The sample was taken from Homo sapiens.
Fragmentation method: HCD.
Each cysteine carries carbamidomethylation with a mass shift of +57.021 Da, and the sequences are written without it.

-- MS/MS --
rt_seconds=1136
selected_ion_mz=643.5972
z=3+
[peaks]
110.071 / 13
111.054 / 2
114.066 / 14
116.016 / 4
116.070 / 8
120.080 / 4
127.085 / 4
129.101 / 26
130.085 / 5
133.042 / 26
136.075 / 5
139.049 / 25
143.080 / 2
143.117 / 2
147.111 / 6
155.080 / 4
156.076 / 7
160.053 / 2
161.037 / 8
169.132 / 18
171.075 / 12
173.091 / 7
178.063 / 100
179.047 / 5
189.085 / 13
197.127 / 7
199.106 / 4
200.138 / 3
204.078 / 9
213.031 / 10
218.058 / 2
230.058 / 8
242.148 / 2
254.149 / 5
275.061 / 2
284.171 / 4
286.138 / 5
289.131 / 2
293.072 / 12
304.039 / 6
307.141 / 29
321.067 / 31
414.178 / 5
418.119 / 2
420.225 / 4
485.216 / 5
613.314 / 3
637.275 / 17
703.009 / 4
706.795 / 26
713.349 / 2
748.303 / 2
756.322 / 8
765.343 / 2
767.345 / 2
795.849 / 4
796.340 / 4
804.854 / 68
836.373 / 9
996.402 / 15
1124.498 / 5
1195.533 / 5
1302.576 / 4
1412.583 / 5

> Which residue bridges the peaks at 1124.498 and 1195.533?
The step is 71.035; alanine (A) has residue mass 71.037 and matches it.

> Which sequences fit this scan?
1. CCPVGCAKCAQGCICK [0.99]

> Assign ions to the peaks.
y(1) = 147.111, y(2) = 307.141, y(3) = 420.225, y(5) = 637.275, y(7) = 836.373, y(8) = 996.402, y(9) = 1124.498, y(10) = 1195.533, y(12) = 1412.583, y(12)++ = 706.795, y(13)++ = 756.322, y(14)++ = 804.854, b(2) = 321.067, b(3) = 418.119, y(1)-H2O = 129.101, y(1)-NH3 = 130.085, y(2)-H2O = 289.131, y(6)-NH3 = 748.303, y(14)-NH3++ = 796.340, a(1) = 133.042, a(2) = 293.072, int PV-CO = 169.132, int PV = 197.127, int AK = 200.138, int GC = 218.058, int PVG = 254.149, int CPVG = 414.178, int PVGCA = 485.216, int PVGCAK = 613.314

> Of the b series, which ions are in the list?
b2 and b3.

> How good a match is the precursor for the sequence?
The expected m/z is 643.5957, making the error +2.3 ppm.

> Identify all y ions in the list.
y1, y2, y3, y5, y7, y8, y9, y10, y12, y13 and y14.

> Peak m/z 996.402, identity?
The peak at m/z 996.402 comes from y(8), that is, the last 8 residues (CAQGCICK), charge 1+.